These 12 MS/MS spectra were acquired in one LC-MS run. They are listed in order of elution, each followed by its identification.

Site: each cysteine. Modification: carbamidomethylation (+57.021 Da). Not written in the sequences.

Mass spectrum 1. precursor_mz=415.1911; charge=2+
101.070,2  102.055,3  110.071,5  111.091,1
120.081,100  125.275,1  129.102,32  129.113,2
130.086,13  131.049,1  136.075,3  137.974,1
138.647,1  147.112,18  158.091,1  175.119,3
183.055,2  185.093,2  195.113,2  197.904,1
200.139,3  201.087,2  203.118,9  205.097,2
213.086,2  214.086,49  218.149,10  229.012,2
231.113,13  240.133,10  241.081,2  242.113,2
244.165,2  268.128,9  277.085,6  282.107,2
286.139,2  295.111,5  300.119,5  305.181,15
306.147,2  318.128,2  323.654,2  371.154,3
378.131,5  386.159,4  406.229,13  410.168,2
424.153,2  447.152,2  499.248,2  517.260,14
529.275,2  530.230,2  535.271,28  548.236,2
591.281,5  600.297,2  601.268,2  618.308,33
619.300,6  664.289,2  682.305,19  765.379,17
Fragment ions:
147.112  y1 +K
218.149  y2 +A
305.181  y3 +S
406.229  y4 +T
535.271  y5 +E
682.305  y6 +M(ox)
295.111  b2 +FM(ox)
424.153  b3 +E
129.102  y1-H2O
130.086  y1-NH3
200.139  y2-H2O
517.260  y5-H2O
618.308  y6-CH4SO
231.113  b2-CH4SO
548.236  b5-CH4SO
277.085  int. M(ox)E
300.119  int. ETS-H2O
318.128  int. ETS
378.131  int. M(ox)ET
102.055  imm(E)
120.081  imm(F)
Plausible peptides:
#1 FM(ox)ETSAK, probability 0.99
Elemental formula: C35H56N8O13S
Monoisotopic mass: 828.3688 Da
Mass error: -1.3 ppm
Stretches of unproven order: none

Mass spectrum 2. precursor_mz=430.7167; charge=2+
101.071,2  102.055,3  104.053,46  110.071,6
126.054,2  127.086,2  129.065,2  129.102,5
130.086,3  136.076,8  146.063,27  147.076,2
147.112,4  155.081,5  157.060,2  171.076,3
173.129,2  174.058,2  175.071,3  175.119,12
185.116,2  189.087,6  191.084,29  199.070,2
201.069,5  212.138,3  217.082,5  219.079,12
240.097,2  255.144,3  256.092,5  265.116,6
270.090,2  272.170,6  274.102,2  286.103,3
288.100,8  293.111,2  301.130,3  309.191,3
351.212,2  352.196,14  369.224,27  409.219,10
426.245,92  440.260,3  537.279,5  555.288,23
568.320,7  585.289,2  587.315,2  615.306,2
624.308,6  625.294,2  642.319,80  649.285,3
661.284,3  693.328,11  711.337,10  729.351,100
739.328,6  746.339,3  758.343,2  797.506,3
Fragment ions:
175.119  y1 +R
272.170  y2 +P
369.224  y3 +P
440.260  y4 +A
568.320  y5 +Q
293.111  b2 +YE
255.144  y2-NH3
351.212  y3-H2O
352.196  y3-NH3
265.116  a2
101.071  imm(Q)
102.055  imm(E)
136.076  imm(Y)
Plausible peptides:
#1 YEQAPPR, probability 0.90
Elemental formula: C38H57N11O12
Monoisotopic mass: 859.4188 Da
Mass error: +0.0 ppm
Stretches of unproven order: Y1-E2
Looks chimeric with: MSSEGPPR (2+), giving b2 219.079, y4 426.245, y5 555.288, y6 642.319, y7 729.351

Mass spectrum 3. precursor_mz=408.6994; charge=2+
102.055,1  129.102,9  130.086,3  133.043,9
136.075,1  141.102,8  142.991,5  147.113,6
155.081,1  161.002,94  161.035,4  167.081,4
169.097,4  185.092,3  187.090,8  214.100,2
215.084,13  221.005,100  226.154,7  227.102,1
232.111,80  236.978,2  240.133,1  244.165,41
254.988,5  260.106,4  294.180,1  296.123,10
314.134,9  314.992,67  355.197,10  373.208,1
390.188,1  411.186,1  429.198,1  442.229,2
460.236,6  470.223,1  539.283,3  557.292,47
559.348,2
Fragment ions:
147.113  y1 +K
244.165  y2 +P
373.208  y3 +E
460.236  y4 +S
557.292  y5 +P
260.106  b2 +CV
129.102  y1-H2O
130.086  y1-NH3
226.154  y2-H2O
355.197  y3-H2O
442.229  y4-H2O
539.283  y5-H2O
133.043  a1
232.111  a2
296.123  int. PSE-H2O
314.134  int. PSE
411.186  int. PSEP
102.055  imm(E)
Plausible peptides:
#1 CVPSEPK, probability 0.99
Elemental formula: C34H57N9O12S
Monoisotopic mass: 815.3847 Da
Mass error: -0.6 ppm
Stretches of unproven order: C1-V2

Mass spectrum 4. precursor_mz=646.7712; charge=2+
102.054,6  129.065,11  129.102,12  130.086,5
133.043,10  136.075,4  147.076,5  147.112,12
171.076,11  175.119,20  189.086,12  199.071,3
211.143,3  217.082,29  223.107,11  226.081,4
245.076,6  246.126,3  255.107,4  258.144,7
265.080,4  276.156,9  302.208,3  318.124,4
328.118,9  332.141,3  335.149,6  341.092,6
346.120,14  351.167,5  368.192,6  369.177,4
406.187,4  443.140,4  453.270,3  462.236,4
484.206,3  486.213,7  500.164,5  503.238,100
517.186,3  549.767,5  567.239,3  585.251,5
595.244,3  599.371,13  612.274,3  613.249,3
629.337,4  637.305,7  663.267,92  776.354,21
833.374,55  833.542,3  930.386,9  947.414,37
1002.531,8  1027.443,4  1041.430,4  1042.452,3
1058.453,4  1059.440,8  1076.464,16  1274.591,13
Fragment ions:
175.119  y1 +R
335.149  y2 +C
406.187  y3 +A
503.238  y4 +P
663.267  y5 +C
332.141  y5²⁺
776.354  y6 +L
833.374  y7 +G
947.414  y8 +N
1076.464  y9 +E
217.082  b2 +TD
346.120  b3 +E
517.186  b5 +NG
486.213  y4-NH3
930.386  y8-NH3
1058.453  y9-H2O
1059.440  y9-NH3
199.071  b2-H2O
328.118  b3-H2O
443.140  b4-NH3
500.164  b5-NH3
613.249  b6-NH3
189.086  a2
318.124  a3
245.076  int. DE
102.054  imm(E)
133.043  imm(C(cam))
Plausible peptides:
#1 TDENGLCPACR, probability 0.99
Elemental formula: C49H81N17O20S2
Monoisotopic mass: 1291.5285 Da
Mass error: -0.5 ppm
Stretches of unproven order: T1-D2

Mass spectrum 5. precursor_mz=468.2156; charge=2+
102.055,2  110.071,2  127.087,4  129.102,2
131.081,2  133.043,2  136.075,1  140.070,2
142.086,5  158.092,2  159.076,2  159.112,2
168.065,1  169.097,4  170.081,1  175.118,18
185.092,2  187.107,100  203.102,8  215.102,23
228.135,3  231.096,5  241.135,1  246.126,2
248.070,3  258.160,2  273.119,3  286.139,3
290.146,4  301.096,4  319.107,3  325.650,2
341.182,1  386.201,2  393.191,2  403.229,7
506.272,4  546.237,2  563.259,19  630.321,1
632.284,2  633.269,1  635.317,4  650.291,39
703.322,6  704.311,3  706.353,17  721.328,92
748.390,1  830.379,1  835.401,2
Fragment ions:
175.118  y1 +R
290.146  y2 +D
403.229  y3 +I
563.259  y4 +C
650.291  y5 +S
325.650  y5²⁺
721.328  y6 +A
215.102  b2 +DV
286.139  b3 +A
158.092  y1-NH3
273.119  y2-NH3
386.201  y3-NH3
546.237  y4-NH3
632.284  y5-H2O
633.269  y5-NH3
703.322  y6-H2O
187.107  a2
131.081  int. AS-CO
159.076  int. AS
248.070  int. SC
301.096  int. ASC-H2O
319.107  int. ASC
133.043  imm(C(cam))
Plausible peptides:
#1 DVASCIDR, probability 0.99
Elemental formula: C36H62N12O15S
Monoisotopic mass: 934.4178 Da
Mass error: -1.3 ppm
Stretches of unproven order: D1-V2

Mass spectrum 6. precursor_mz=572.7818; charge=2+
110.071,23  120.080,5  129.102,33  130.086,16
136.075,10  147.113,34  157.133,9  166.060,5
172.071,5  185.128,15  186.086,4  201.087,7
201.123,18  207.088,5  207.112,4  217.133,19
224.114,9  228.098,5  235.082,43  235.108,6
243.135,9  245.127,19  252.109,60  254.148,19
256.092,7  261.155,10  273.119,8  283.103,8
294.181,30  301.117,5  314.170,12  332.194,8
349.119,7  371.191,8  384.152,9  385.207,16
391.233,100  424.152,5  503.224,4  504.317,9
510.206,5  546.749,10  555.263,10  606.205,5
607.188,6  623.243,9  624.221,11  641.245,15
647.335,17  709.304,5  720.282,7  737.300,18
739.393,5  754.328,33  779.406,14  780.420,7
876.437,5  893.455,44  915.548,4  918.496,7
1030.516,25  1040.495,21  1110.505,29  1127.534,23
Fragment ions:
147.113  y1 +K
294.181  y2 +F
391.233  y3 +P
504.317  y4 +L
779.406  y7 +GSM
893.455  y8 +N
1030.516  y9 +H
252.109  b2 +NH
510.206  b5 +NGS
641.245  b6 +M
754.328  b7 +L
129.102  y1-H2O
130.086  y1-NH3
235.082  b2-NH3
624.221  b6-NH3
737.300  b7-NH3
224.114  a2
172.071  int. NG
217.133  int. PF-CO
245.127  int. PF
110.071  imm(H)
120.080  imm(F)
Plausible peptides:
#1 NHNGSMLPFK, probability 0.99
Elemental formula: C50H77N15O14S
Monoisotopic mass: 1143.5495 Da
Mass error: -0.4 ppm
Stretches of unproven order: G4-S5

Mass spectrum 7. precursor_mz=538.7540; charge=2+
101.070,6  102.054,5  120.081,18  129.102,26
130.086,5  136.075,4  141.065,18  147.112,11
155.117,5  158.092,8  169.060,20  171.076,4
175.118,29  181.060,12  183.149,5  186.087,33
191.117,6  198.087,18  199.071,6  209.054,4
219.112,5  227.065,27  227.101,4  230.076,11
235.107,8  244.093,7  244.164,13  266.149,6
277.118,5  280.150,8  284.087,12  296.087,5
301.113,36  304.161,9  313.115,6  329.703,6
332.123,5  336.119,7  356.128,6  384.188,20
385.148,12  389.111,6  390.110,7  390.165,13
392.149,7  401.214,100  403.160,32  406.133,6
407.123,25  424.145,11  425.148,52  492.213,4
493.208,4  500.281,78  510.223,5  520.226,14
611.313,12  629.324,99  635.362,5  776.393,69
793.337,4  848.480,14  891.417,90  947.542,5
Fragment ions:
175.118  y1 +R
304.161  y2 +E
401.214  y3 +P
500.281  y4 +V
629.324  y5 +E
776.393  y6 +F
891.417  y7 +D
186.087  b2 +AN
301.113  b3 +D
384.188  y3-NH3
611.313  y5-H2O
169.060  b2-NH3
284.087  b3-NH3
158.092  a2
227.101  int. PE
230.076  int. ND
277.118  int. FE
102.054  imm(E)
120.081  imm(F)
Plausible peptides:
#1 ANDFEVPER, probability 0.99
Elemental formula: C46H69N13O17
Monoisotopic mass: 1075.4934 Da
Mass error: +0.0 ppm
Stretches of unproven order: A1-N2

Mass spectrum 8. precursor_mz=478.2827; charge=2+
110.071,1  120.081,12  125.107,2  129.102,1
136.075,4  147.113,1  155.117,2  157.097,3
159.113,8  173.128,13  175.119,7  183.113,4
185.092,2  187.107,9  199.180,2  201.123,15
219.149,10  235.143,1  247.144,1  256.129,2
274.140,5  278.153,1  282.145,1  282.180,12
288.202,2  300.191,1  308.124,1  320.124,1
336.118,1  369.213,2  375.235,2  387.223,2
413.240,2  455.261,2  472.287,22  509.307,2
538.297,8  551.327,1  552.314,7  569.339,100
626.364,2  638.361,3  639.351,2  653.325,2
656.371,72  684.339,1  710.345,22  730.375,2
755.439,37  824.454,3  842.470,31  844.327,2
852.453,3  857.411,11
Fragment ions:
175.119  y1 +R
288.202  y2 +L
375.235  y3 +S
472.287  y4 +P
569.339  y5 +P
656.371  y6 +S
755.439  y7 +V
842.470  y8 +S
201.123  b2 +LS
300.191  b3 +V
387.223  b4 +S
455.261  y4-NH3
551.327  y5-H2O
552.314  y5-NH3
638.361  y6-H2O
824.454  y8-H2O
183.113  b2-H2O
282.180  b3-H2O
369.213  b4-H2O
173.128  a2
157.097  int. SP-CO
159.113  int. SV-CO
185.092  int. SP
187.107  int. SV
256.129  int. SVS-H2O
274.140  int. SVS
282.145  int. SPP
Plausible peptides:
#1 LSVSPPSLR, probability 0.99
Elemental formula: C42H74N12O13
Monoisotopic mass: 954.5498 Da
Mass error: +1.1 ppm
Stretches of unproven order: none

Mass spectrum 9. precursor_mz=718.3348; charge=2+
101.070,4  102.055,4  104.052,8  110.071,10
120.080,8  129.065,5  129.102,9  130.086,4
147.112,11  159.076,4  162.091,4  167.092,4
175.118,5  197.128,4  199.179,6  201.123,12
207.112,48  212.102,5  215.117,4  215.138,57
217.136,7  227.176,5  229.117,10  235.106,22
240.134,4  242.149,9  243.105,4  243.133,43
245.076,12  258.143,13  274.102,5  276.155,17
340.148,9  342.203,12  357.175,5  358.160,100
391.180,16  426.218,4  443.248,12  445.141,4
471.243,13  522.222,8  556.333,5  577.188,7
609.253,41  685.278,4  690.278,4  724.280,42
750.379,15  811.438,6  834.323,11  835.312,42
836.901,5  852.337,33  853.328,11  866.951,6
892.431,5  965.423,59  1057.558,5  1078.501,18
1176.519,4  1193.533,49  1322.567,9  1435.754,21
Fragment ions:
147.112  y1 +K
276.155  y2 +E
391.180  y3 +D
522.222  y4 +M
609.253  y5 +S
724.280  y6 +D
852.337  y7 +Q
965.423  y8 +L
1078.501  y9 +L
1193.533  y10 +D
1322.567  y11 +E
243.133  b2 +LE
358.160  b3 +D
471.243  b4 +L
129.102  y1-H2O
130.086  y1-NH3
258.143  y2-H2O
834.323  y7-H2O
835.312  y7-NH3
340.148  b3-H2O
215.138  a2
443.248  a4
199.179  int. LL-CO
201.123  int. DL-CO
227.176  int. LL
229.117  int. DL
242.149  int. LQ
245.076  int. ED
342.203  int. DLL
357.175  int. LQD
101.070  imm(Q)
102.055  imm(E)
104.052  imm(M)
Plausible peptides:
#1 LEDLLQDSMDEK, probability 0.99
Elemental formula: C59H98N14O25S
Monoisotopic mass: 1434.6548 Da
Mass error: +0.2 ppm
Stretches of unproven order: none

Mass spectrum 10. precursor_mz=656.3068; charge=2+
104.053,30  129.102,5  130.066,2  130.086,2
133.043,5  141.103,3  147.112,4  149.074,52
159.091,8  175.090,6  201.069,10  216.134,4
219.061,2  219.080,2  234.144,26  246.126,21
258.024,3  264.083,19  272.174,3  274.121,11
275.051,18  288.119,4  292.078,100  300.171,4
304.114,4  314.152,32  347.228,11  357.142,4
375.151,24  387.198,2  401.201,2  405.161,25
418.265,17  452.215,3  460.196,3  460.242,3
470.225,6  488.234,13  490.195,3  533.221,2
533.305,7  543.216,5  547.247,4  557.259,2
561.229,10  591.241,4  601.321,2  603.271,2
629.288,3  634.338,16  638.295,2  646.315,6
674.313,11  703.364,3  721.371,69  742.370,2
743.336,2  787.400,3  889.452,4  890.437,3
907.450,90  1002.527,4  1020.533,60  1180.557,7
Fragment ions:
147.112  y1 +K
234.144  y2 +S
347.228  y3 +I
418.265  y4 +A
634.338  y6 +TD
721.371  y7 +S
907.450  y8 +W
1020.533  y9 +L
1180.557  y10 +C
292.078  b2 +MC
405.161  b3 +L
591.241  b4 +W
129.102  y1-H2O
130.086  y1-NH3
216.134  y2-H2O
703.364  y7-H2O
1002.527  y9-H2O
264.083  a2
246.126  int. CL-CO
272.174  int. LW-CO
274.121  int. CL
288.119  int. TDA
300.171  int. LW
304.114  int. STD
375.151  int. STDA
401.201  int. TDAI
490.195  int. WSTD
104.053  imm(M)
133.043  imm(C(cam))
159.091  imm(W)
Plausible peptides:
#1 MCLWSTDAISK, probability 0.99
Elemental formula: C56H90N14O18S2
Monoisotopic mass: 1310.5999 Da
Mass error: -0.6 ppm
Stretches of unproven order: T6-D7

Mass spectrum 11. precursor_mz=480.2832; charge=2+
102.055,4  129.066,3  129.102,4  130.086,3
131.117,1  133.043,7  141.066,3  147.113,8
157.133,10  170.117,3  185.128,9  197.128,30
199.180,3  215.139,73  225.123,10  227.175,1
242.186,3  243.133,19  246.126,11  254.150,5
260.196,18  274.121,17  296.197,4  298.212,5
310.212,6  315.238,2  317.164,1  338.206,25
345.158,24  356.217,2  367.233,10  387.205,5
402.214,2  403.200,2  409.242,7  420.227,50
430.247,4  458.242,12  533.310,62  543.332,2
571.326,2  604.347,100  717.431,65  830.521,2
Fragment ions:
147.113  y1 +K
260.196  y2 +L
420.227  y3 +C
533.310  y4 +L
604.347  y5 +A
717.431  y6 +L
830.521  y7 +L
243.133  b2 +EL
356.217  b3 +L
129.102  y1-H2O
130.086  y1-NH3
242.186  y2-H2O
402.214  y3-H2O
403.200  y3-NH3
225.123  b2-H2O
338.206  b3-H2O
409.242  b4-H2O
102.055  a1
215.139  a2
157.133  int. LA-CO
185.128  int. LA
199.180  int. LL-CO
227.175  int. LL
246.126  int. LC-CO
274.121  int. LC
298.212  int. LLA
345.158  int. ALC
387.205  int. LCL
458.242  int. LALC
133.043  imm(C(cam))
Plausible peptides:
#1 ELLALCLK, probability 0.99
Elemental formula: C43H78N10O12S
Monoisotopic mass: 958.5521 Da
Mass error: -0.3 ppm
Stretches of unproven order: none

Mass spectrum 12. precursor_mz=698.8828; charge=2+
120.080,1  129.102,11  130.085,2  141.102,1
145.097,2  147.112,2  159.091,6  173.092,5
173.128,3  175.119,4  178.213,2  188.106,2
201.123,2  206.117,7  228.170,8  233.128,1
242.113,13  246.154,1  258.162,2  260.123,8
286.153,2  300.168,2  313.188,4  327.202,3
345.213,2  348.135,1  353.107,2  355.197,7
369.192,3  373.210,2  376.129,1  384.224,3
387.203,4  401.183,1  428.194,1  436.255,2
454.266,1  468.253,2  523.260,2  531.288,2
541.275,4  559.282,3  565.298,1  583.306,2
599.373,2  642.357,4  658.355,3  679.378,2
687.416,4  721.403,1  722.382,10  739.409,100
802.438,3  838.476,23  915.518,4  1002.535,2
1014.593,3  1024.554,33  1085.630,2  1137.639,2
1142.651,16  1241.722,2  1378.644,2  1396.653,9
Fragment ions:
175.119  y1 +R
642.357  y5
739.409  y6 +P
838.476  y7 +V
1024.554  y8 +W
1137.639  y9 +I
173.092  b2 +TA
260.123  b3 +S
373.210  b4 +I
559.282  b5 +W
658.355  b6 +V
286.153  y2-H2O
721.403  y6-H2O
722.382  y6-NH3
242.113  b3-H2O
355.197  b4-H2O
541.275  b5-H2O
145.097  a2
345.213  a4
531.288  a5
173.128  int. SI-CO
201.123  int. SI
300.168  int. IW
369.192  int. SIW-H2O
387.203  int. SIW
436.255  int. PPLQ
565.298  int. PPLQE
159.091  imm(W)
Plausible peptides:
#1 TASIWVPPLQER, probability 0.99
Elemental formula: C64H101N17O18
Monoisotopic mass: 1395.7510 Da
Mass error: -0.0 ppm
Stretches of unproven order: T1-A2, P8-E11

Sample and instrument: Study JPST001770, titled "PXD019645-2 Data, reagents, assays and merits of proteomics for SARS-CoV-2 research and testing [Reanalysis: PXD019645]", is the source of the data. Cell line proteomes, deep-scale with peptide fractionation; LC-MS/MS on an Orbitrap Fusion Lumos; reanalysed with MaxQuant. Digestion enzyme: trypsin. Measured on Orbitrap Fusion Lumos.